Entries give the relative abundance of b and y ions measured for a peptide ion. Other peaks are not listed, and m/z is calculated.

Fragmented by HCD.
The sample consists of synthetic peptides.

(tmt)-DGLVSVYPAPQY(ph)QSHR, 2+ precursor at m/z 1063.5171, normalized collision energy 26
175.119/0.250 y1
345.197/0.420 b1
399.210/0.060 y3
515.303/0.280 b3
527.268/0.060 y4
614.371/0.520 b4
701.403/0.250 b5
800.472/0.750 b6
963.535/0.850 b7
995.409/0.340 y7
1131.625/0.240 b9
1163.499/1.000 y9
1326.563/0.700 y10
1425.631/0.080 y11
1512.663/0.250 y12
1611.732/0.090 y13
1781.837/0.140 y15

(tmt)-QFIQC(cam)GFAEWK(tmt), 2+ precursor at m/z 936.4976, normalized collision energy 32
358.229/0.950 b1
376.276/0.750 y1
505.297/1.000 b2
562.355/0.870 y2
618.381/0.770 b3
691.398/0.350 y3
746.440/0.520 b4
762.435/0.410 y4
906.471/0.240 b5
909.503/0.130 y5
963.492/0.200 b6
966.525/0.460 y6
1110.560/0.300 b7
1126.555/0.520 y7
1181.598/0.260 b8
1254.614/0.470 y8
1310.640/0.490 b9
1367.698/0.330 y9
1496.719/0.160 b10
1514.766/0.380 y10

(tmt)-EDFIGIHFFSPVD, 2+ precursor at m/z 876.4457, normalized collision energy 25
330.166/0.360 y3
417.198/0.180 y4
474.240/0.080 b2
521.282/0.270 b7++
594.816/0.430 b8++
668.350/0.520 b9++
711.335/0.070 y6
711.866/1.000 b10++
734.392/0.050 b4
760.393/0.040 b11++
791.414/0.040 b5
809.927/0.450 b12++
848.394/0.260 y7
904.498/0.270 b6
1041.557/0.170 b7
1335.693/0.110 b9
1422.725/0.140 b10

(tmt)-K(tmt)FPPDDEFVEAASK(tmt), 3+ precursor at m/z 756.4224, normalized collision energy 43
294.218/0.240 b1++
367.752/0.360 b2++
376.276/0.380 y1
416.278/0.110 b3++
463.308/0.430 y2
522.318/0.400 b5++
534.345/0.350 y3
579.832/1.000 b6++
587.428/0.430 b1
605.382/0.320 y4
644.353/0.490 b7++
717.887/0.130 b8++
734.425/0.200 y5
767.421/0.030 b9++
831.549/0.010 b3
831.943/0.020 b10++
833.493/0.090 y6
980.561/0.020 y7
1043.629/0.020 b5
1109.604/0.010 y8
1158.656/0.060 b6
1287.698/0.030 b7
1436.711/0.010 y11

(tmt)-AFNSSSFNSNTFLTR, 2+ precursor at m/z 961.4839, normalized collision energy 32
175.119/0.977 y1
276.167/0.209 y2
301.207/1.000 b1
389.251/0.163 y3
448.276/0.535 b2
536.319/0.140 y4
562.319/0.442 b3
637.367/0.140 y5
649.351/0.372 b4
736.383/0.349 b5
751.410/0.116 y6
823.415/0.302 b6
838.442/0.302 y7
970.483/0.349 b7
1084.526/0.279 b8
1099.553/0.140 y9
1171.558/0.186 b9
1186.585/0.302 y10
1273.617/0.302 y11
1285.601/0.140 b10
1360.649/0.372 y12
1386.649/0.186 b11
1474.692/0.395 y13
1621.760/0.465 y14
1646.801/0.116 b13
1747.849/0.163 b14

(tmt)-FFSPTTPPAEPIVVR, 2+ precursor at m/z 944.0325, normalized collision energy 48
175.119/0.470 y1
274.187/0.100 y2
373.256/0.080 y3
377.239/1.000 b1
486.340/0.020 y4
524.307/0.480 b2
583.393/0.460 y5
611.339/0.460 b3
708.392/0.020 b4
712.435/0.030 y6
783.472/0.020 y7
809.440/0.060 b5
880.525/0.070 y8
910.487/0.060 b6
977.578/0.180 y9
1276.726/0.040 y12

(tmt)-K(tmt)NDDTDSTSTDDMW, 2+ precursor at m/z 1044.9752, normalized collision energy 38
205.097/0.400 y1
336.138/0.156 y2
587.428/0.244 b1
617.819/0.533 b7++
668.343/0.333 b8++
701.471/0.089 b2
711.859/0.244 b9++
762.383/0.067 b10++
816.498/0.311 b3
819.897/0.400 b11++
877.410/1.000 b12++
931.525/0.333 b4
942.930/0.044 b13++
1032.573/0.044 b5
1147.599/0.333 b6
1234.632/0.089 b7
1335.679/0.022 b8
1753.813/0.022 b12